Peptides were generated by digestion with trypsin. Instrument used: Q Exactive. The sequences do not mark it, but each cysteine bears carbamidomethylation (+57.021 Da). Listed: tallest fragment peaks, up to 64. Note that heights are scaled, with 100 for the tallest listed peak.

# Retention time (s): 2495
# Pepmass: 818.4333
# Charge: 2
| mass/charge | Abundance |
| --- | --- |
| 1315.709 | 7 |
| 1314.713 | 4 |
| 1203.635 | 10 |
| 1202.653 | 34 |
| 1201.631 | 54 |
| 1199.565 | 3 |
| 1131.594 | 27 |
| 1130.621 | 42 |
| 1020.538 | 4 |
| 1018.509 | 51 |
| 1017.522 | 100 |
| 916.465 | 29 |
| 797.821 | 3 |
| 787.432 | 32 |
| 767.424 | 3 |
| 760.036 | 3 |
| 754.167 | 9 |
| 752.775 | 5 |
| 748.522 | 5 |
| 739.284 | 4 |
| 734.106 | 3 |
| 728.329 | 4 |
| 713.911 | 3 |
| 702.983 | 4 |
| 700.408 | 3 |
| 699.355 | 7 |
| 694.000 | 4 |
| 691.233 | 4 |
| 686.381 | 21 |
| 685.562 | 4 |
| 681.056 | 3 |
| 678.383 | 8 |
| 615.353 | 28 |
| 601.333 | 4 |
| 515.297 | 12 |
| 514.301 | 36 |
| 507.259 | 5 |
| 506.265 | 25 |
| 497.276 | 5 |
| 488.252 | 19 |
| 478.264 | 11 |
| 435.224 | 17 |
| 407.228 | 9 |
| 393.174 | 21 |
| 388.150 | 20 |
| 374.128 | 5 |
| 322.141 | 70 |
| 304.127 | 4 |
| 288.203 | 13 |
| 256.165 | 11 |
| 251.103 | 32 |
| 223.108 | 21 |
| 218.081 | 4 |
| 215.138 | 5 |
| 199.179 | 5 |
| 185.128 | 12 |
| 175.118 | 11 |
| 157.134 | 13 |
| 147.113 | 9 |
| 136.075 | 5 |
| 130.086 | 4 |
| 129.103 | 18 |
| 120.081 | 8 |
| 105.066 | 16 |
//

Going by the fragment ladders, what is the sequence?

The precursor at m/z 818.4333 with charge 2+ has a neutral mass of 1634.852 Da.

y ions read from the C-terminal end; the starting point is water plus a proton (19.018):
y1 175.118: +156.100 = R
y2 288.203: +113.085 = L/I
y4 514.301: +226.098 = maybe E + P; order not shown
y5 615.353: +101.052 = T
y6 686.381: +71.028 = A
y7 787.432: +101.051 = T
y8 916.465: +129.033 = E
y9 1017.522: +101.057 = T
y10 1130.621: +113.099 = L/I
What is left from the last y ion to MH+: 505.24 = a gap that this step does not resolve

b ions, from the N-terminus, starting at a proton (1.007):
b2 251.103: +250.096 = maybe S + Y; order not shown
b3 322.141: +71.038 = A
b4 435.224: +113.083 = L/I
b5 506.265: +71.041 = A

So far the sequence reads [250.096 Da]ALALTETAT[226.098 Da]LR, with masses in place of the unread parts. L = Leu or Ile.

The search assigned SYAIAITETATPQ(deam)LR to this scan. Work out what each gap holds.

250.096 = SY (calculated 250.095)
226.098 = PQ(deam) (calculated 226.095)
The peptide's calculated mass is 1634.852 Da.

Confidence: 0.95
Fragment ions: {"y9": 1017.52, "b3": 322.14, "y11": 1201.63, "y10": 1130.62, "y4": 514.30, "y7": 787.43, "b2": 251.10, "y8": 916.47, "y5": 615.35, "b5": 506.27, "a2": 223.11, "y6": 686.38, "b5-H2O": 488.25, "b4": 435.22, "y2": 288.20, "internal-AI-CO": 157.13, "internal-AI": 185.13, "internal-AIA": 256.17, "a5": 478.26, "y1": 175.12, "a4": 407.23, "y4-NH3": 497.28, "imm. Y": 136.08, "internal-IT": 215.14, "b3-H2O": 304.13, "y11(2+)": 601.33, "y12": 1314.71}